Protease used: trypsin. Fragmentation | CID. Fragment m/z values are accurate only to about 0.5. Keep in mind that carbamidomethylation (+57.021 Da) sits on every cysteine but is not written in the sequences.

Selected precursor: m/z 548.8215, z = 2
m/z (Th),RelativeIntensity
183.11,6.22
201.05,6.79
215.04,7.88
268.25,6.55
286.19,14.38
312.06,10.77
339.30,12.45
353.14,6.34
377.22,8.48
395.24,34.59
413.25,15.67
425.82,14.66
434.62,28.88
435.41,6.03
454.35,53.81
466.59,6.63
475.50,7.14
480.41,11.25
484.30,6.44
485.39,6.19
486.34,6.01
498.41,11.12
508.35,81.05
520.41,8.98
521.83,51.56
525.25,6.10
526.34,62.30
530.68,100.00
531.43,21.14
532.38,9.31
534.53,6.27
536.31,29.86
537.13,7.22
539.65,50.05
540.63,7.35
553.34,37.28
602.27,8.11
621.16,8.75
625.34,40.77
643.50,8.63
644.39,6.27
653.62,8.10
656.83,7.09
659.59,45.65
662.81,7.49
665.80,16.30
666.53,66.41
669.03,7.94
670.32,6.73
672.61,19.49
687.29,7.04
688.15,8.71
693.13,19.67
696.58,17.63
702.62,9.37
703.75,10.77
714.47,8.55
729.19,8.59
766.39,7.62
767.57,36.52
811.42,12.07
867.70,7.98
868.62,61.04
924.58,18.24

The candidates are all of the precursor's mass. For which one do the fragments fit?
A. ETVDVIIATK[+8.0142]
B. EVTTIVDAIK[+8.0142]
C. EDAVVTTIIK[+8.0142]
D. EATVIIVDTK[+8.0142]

B, EVTTIVDAIK[+8.0142].

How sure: 99%
Fragment matches: y2+ (268.25), y3+ (339.30), b4-H2O+ (413.25), y4+ (454.35), y9++ (484.30), b5-H2O+ (526.34), prec-H2O++ (539.65), y5+ (553.34), b6+ (643.50), y6+ (666.53), y7+ (767.57), b8-H2O+ (811.42), y8+ (868.62), b9-H2O+ (924.58)